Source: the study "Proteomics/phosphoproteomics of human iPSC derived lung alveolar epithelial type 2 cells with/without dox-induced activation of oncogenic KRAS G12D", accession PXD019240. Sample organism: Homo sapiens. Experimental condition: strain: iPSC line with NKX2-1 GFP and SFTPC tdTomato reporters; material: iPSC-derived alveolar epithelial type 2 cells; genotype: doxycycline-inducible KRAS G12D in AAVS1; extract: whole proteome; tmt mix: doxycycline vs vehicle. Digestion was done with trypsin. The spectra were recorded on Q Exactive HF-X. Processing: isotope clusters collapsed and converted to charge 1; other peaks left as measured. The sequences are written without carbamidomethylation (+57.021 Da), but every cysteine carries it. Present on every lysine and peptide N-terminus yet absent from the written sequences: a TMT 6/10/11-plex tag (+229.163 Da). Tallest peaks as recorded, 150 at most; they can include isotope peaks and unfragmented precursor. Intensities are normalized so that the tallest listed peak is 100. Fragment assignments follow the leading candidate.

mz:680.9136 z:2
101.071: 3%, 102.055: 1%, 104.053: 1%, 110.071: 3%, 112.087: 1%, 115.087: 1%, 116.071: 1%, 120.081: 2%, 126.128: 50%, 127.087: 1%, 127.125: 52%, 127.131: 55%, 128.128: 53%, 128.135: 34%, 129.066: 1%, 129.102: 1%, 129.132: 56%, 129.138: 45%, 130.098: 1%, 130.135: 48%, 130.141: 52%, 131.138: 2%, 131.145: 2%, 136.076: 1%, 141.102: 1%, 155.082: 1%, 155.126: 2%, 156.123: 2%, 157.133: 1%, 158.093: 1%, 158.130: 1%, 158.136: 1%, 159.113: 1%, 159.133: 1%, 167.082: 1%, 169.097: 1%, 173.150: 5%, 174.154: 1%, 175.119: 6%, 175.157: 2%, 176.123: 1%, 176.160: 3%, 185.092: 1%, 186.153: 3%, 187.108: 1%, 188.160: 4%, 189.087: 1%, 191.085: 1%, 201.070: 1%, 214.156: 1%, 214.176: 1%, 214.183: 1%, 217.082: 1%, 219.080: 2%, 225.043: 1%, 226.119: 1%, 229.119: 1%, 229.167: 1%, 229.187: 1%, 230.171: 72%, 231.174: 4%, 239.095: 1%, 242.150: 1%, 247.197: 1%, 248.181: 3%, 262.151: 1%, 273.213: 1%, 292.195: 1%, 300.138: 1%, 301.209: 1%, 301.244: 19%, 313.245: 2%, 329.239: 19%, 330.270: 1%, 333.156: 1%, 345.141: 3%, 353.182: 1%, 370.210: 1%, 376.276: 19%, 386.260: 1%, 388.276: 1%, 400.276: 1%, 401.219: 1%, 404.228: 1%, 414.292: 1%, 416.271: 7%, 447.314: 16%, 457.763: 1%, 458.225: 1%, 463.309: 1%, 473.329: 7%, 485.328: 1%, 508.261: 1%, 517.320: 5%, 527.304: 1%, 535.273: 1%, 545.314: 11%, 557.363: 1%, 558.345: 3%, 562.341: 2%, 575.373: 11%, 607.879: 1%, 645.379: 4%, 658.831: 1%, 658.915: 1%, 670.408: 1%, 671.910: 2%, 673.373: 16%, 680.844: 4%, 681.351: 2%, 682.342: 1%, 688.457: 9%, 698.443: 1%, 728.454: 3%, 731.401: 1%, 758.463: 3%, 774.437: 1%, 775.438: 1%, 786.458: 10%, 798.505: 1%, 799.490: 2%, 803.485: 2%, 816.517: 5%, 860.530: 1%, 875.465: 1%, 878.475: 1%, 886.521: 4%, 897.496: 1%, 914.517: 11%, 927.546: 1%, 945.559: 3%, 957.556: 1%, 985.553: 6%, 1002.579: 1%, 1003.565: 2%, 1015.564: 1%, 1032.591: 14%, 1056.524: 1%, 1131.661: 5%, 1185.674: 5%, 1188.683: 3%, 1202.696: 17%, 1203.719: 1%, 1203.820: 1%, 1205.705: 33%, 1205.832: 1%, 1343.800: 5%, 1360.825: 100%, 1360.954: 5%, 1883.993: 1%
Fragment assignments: 376.276 (y1 +K) | 447.314 (y2 +A) | 575.373 (y3 +Q) | 688.457 (y4 +L) | 816.517 (y5 +Q) | 945.559 (y6 +E) | 1032.591 (y7 +S) | 329.239 (b1 +V) | 416.271 (b2 +S) | 545.314 (b3 +E) | 673.373 (b4 +Q) | 786.458 (b5 +L) | 914.517 (b6 +Q) | 985.553 (b7 +A) | 557.363 (y3-H2O) | 558.345 (y3-NH3) | 799.490 (y5-NH3) | 927.546 (y6-H2O) | 1015.564 (y7-NH3) | 527.304 (b3-H2O) | 897.496 (b6-NH3) | 301.244 (a1) | 388.276 (a2) | 517.320 (a3) | 645.379 (a4) | 758.463 (a5) | 886.521 (a6) | 957.556 (a7) | 671.910 (precursor-H2O^2) | 1360.825 (precursor) | 345.141 (internal SEQ) | 370.210 (internal QLQ) | 458.225 (internal SEQL) | 101.071 (imm. Q) | 102.055 (imm. E) | 230.171 (intact tag) | 126.128 (reporter ion) | 127.125 (reporter ion) | 127.131 (reporter ion) | 128.128 (reporter ion) | 128.135 (reporter ion) | 129.132 (reporter ion) | 129.138 (reporter ion) | 130.135 (reporter ion) | 130.141 (reporter ion) | 131.138 (reporter ion) | 131.145 (reporter ion) | 231.174 (intact tag isotope)
Rank 1: VSEQLQAK
Posterior probability: 0.99
Modifications: only the fixed ones
Calculated mass: 1359.8128 Da
Error: -0.1 ppm
Share of listed intensity explained: 82%